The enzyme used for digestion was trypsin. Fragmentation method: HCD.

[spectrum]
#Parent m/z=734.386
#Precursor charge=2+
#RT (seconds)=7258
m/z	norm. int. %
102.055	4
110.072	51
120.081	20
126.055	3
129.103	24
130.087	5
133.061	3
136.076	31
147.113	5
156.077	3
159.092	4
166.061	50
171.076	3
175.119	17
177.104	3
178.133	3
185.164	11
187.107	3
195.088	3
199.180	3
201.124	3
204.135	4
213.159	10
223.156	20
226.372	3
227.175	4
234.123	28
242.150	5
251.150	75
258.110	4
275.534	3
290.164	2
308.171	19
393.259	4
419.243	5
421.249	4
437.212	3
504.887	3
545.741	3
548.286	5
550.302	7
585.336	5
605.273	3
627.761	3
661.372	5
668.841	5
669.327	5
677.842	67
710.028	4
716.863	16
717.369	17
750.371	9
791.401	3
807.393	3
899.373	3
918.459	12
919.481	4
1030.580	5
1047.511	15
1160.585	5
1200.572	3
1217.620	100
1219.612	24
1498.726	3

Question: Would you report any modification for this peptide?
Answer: The answer is no.

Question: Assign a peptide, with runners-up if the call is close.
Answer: IHGLEQELELMR
Match confidence: 0.99

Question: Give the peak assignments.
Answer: 102.055 -> immonium E, 110.072 -> immonium H, 175.119 -> y1, 195.088 -> int HG, 223.156 -> a2, 251.150 -> b2, 258.110 -> int EQ, 290.164 -> b3-H2O, 308.171 -> b3, 393.259 -> a4, 419.243 -> y3, 421.249 -> b4, 437.212 -> int HGLE, 548.286 -> y4, 550.302 -> b5, 661.372 -> y5, 668.841 -> y11-H2O 2+, 669.327 -> y11-NH3 2+, 677.842 -> y11 2+, 807.393 -> b7, 918.459 -> y7, 1047.511 -> y8, 1160.585 -> y9, 1217.620 -> y10

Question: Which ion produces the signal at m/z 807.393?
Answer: The signal at m/z 807.393 corresponds to b7, namely the first 7 residues (IHGLEQE), charge 1+.

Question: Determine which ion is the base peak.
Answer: m/z 1217.620 is assigned as y10, that is, the last 10 residues (GLEQELELMR), charge 1+.

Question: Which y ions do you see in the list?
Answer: y1, y3, y4, y5, y7, y8, y9, y10 and y11.

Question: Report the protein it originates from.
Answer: 5-azacytidine-induced protein 2 (AZI2, Q9H6S1), residues 169 to 180.